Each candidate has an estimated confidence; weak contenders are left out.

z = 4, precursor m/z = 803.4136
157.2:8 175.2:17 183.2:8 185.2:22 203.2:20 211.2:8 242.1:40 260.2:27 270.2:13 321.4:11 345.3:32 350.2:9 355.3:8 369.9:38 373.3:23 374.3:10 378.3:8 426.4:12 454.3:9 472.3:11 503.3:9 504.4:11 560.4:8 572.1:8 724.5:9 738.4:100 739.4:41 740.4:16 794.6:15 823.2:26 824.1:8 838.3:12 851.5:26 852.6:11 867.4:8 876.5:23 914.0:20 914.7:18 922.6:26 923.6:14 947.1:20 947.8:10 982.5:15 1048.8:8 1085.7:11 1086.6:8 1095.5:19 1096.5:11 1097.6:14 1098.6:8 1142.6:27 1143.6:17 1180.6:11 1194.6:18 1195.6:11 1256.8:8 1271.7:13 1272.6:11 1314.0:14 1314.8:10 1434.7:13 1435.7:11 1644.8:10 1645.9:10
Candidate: TTGIVLDSGDGVTHNVPIYEGYALPHAIMR[Methyl]
Conf.: unlikely
Competing matches: none
Peak annotations:
175.2,a2
185.2,b2-18
203.2,b2
242.1,b3-18
260.2,b3
321.4,y5^2
345.3,a4
355.3,b4-18
369.9,y6^2
373.3,b4
426.4,y7^2
454.3,b5-18
472.3,b5
504.4,y4
572.1,y10^2
738.4,y6
739.4,y6 M+1
851.5,y7
852.6,y7 M+1
914.0,y25^3
922.6,y8
923.6,y8 M+1
947.1,y26^3
1048.8,y18^2
1085.7,y9
1086.6,y9 M+1
1097.6,b12-18
1098.6,b12-18 M+1
1142.6,y10
1143.6,y10 M+1
1180.6,b23^2
1271.7,y11
1272.6,y11 M+1
1314.0,y24^2
1434.7,y12
1435.7,y12 M+1
1644.8,y14
1645.9,y14 M+1

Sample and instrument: Origin (species): Homo sapiens. The sample: material: skeletal muscle biopsy; clinical group: healthy (no neuromuscular disorder); extract: whole tissue protein lysate, tryptic digest. Digestion enzyme: trypsin. Data were collected with HCD fragmentation on Orbitrap Fusion Lumos. Low-resolution MS/MS; allow 0.5 m/z on fragment masses.